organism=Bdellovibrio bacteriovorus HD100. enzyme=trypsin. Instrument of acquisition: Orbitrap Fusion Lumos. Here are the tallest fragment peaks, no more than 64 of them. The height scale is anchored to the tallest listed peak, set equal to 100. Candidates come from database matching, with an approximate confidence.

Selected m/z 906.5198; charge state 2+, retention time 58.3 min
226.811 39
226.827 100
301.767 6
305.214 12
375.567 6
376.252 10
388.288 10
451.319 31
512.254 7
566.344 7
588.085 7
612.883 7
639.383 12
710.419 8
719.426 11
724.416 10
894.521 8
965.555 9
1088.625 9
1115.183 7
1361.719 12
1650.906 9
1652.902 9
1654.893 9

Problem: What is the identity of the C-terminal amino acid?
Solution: K (lysine).

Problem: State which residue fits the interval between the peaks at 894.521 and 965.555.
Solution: With a residue mass of 71.037, alanine (A) matches the gap of 71.034.

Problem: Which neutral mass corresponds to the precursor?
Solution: Computed: 1811.025 Da. Method: (m/z − 1.00728) × 2.

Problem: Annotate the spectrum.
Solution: 305.214 cleaved tag; 376.252 b1; 451.319 y1; 566.344 y2; 719.426 b4; 724.416 y4; 894.521 y6; 965.555 y7; 1088.625 b8; 1361.719 b11

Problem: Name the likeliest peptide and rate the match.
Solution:
1. (tmtpro)-ATLEQAGLSADK(tmtpro), 99%

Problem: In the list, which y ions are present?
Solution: y1, y2, y4, y6 and y7.

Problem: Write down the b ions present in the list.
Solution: b1, b4, b8 and b11.

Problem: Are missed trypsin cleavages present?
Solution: No missed sites.

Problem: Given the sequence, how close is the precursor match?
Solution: Theoretical m/z = 906.5216, thus error = -1.9 ppm.